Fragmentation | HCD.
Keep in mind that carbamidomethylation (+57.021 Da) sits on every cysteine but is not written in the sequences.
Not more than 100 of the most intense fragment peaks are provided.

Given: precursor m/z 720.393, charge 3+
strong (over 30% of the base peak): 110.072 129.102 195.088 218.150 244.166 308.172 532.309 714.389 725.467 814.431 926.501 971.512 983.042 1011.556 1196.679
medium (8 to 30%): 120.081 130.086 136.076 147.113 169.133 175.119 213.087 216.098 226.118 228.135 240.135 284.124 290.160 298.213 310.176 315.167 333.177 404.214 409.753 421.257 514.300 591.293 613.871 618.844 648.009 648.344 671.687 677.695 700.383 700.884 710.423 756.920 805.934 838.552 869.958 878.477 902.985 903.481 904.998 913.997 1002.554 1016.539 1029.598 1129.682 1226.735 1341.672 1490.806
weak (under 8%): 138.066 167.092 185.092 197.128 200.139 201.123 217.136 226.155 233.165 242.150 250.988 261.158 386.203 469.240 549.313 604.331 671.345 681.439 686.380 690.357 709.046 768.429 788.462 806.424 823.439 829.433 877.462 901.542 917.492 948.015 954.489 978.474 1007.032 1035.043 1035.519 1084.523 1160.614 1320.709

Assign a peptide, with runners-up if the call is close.
HGILQLRPSFSYLDKADAK
Match probability: 0.99
Could also be: none

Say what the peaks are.
147.113 -> y1, 218.150 -> y2, 333.177 -> y3, 167.092 -> y3++, 404.214 -> y4, 532.309 -> y5, 1341.672 -> y12, 805.934 -> y14++, 869.958 -> y15++, 926.501 -> y16++, 983.042 -> y17++, 1011.556 -> y18++, 195.088 -> b2, 308.172 -> b3, 421.257 -> b4, 549.313 -> b5, 409.753 -> b7++, 618.844 -> b11++, 700.383 -> b12++, 756.920 -> b13++, 814.431 -> b14++, 878.477 -> b15++, 913.997 -> b16++, 971.512 -> b17++, 1007.032 -> b18++, 129.102 -> y1-H2O, 130.086 -> y1-NH3, 200.139 -> y2-H2O, 201.123 -> y2-NH3, 315.167 -> y3-H2O, 386.203 -> y4-H2O, 514.300 -> y5-H2O, 917.492 -> y16-H2O++, 1002.554 -> y18-H2O++, 290.160 -> b3-H2O, 904.998 -> b16-H2O++, 714.389 -> precursor-H2O+++, 185.092 -> int PS, 242.150 -> int LQ, 110.072 -> Imm-H, 120.081 -> Imm-F, 136.076 -> Imm-Y, 700.884 -> b12++ 13C

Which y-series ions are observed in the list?
y1, y2, y3, y4, y5, y12, y14, y15, y16, y17 and y18.

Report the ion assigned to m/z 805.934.
At m/z 805.934 the ion is y14++, which denotes the last 14 residues (LRPSFSYLDKADAK), charge 2+.

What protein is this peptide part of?
DNA-directed RNA polymerase III subunit RPC5 (POLR3E, Q9NVU0), residues 130 to 148.